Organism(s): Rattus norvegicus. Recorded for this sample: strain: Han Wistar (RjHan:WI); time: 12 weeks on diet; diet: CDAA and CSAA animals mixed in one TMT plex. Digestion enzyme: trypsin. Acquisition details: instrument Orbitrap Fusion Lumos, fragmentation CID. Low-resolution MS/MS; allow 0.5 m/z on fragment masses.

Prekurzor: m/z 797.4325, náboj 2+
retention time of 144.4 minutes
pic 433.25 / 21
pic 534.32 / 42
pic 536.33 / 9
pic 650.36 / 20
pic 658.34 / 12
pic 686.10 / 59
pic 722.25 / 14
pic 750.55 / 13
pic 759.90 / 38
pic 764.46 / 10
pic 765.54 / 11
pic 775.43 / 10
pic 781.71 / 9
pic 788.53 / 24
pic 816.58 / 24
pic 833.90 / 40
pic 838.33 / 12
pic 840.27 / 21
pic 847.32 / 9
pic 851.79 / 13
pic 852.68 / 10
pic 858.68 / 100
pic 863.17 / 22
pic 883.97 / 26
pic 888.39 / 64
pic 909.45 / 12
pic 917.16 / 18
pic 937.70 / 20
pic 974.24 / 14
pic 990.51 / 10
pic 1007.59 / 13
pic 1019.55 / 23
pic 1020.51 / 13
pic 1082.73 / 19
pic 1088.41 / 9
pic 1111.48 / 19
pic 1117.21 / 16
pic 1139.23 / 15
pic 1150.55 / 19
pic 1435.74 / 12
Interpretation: (+229.16)-FQVC(+57.02)VGSPTTLR
Estimated confidence: 0.90
Next best: none
Modified residues: a TMT 6/10/11-plex tag on the N-terminus and carbamidomethylation on C4
Calculated monoisotopic mass: 1592.8548 Da
Mass error: -2.7 ppm
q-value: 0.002
Protein: Mast cell protease 2 (Mcpt2, P00770)
Residues: 184-195
Stretches of unproven order: F1-V3, V5-S7, P8-R12
Identified fragments:
y9: 990.51
b4: 764.46
b7: 1007.59
precursor-H2O 2+: 788.53